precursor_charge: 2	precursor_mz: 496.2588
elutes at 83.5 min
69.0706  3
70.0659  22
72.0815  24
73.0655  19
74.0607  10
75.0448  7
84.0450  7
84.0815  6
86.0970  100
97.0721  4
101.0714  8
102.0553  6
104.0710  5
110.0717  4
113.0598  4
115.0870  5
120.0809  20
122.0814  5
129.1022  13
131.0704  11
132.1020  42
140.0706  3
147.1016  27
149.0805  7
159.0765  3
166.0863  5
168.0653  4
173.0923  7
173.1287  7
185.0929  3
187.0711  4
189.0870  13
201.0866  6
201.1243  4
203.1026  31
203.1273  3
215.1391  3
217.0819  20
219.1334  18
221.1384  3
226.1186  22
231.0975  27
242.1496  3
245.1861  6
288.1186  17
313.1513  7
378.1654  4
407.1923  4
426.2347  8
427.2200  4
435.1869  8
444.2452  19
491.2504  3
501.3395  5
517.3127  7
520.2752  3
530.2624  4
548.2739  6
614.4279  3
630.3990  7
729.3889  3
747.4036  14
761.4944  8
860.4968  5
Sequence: SEAFLPQSI
Conf.: 0.99
Next best: none close
PTMs: none
Precursor error: +0.8 ppm
Bonds covered: 6 of 8
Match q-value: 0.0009
Neutral mass: 990.503 Da
Marked peaks: imm L/I (86.0970) | y1 (132.1020) | imm P (70.0659) | int PQ (226.1186) | b2 (217.0819) | imm F (120.0809) | y4 (444.2452) | y2 (219.1334) | b3 (288.1186) | a2 (189.0870) | b4 (435.1869) | y4-H2O (426.2347) | imm Q (101.0714) | imm E-H2O (84.0450) | int EA-CO (173.0923) | int PQS (313.1513) | b5 (548.2739) | imm E (102.0553) | int EA (201.0866) | a4 (407.1923) | y2-H2O (201.1243) | y4-NH3 (427.2200) | b5-H2O (530.2624) | a5 (520.2752)

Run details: This one is from Homo sapiens. Conditions of this sample: strain: HMy2.C1R transfected with HLA-B*40:02; material: B lymphoblastoid cells; extract: HLA class I-bound peptides (W6/32 immunoaffinity, acid elution). Undigested sample; no protease applied. The peptide ions were fragmented by HCD; the mass spectrometer was Q Exactive.